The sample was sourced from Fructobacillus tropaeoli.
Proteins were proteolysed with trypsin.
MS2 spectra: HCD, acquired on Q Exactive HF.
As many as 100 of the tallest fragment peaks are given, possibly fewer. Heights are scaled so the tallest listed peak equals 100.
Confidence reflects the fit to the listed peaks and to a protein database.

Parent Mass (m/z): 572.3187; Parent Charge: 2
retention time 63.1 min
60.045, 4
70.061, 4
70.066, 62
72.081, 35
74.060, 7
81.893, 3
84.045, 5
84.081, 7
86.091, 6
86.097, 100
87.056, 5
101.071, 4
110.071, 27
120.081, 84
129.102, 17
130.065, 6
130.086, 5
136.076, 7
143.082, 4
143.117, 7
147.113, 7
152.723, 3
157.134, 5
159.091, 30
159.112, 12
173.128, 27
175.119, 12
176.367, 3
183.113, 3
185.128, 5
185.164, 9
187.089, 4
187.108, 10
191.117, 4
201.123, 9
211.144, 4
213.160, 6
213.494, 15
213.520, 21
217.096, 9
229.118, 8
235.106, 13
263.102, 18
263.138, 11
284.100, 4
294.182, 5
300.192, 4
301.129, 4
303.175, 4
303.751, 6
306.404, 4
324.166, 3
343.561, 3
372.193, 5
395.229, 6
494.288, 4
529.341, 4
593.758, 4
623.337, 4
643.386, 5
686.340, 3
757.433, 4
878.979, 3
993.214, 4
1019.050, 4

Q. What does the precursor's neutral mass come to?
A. Taking the proton mass 1.00728 off the m/z and then multiplying by 2 gives 1142.623 Da.

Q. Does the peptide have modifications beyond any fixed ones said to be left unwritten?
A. No, none to report.

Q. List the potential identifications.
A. SLWNNLLQR
Estimated probability: 99%

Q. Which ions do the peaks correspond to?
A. a1 60.045, imm(Q-NH3) 84.045, imm(L/I) 86.097, imm(N) 87.056, imm(Q) 101.071, imm(W) 159.091, a2 173.128, y1 175.119, b2-H2O 183.113, b2 201.123, y2 303.175, y4 529.341, y5 643.386, y6 757.433

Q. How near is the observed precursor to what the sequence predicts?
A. Calc. m/z 572.3171, error +2.8 ppm.

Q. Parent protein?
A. Ribosomal RNA small subunit methyltransferase A (rsmA, A0ABM9MQW1), residues 239 to 247 (other genes whose proteins hold it: 1).

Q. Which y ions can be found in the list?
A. y1, y2, y4, y5 and y6.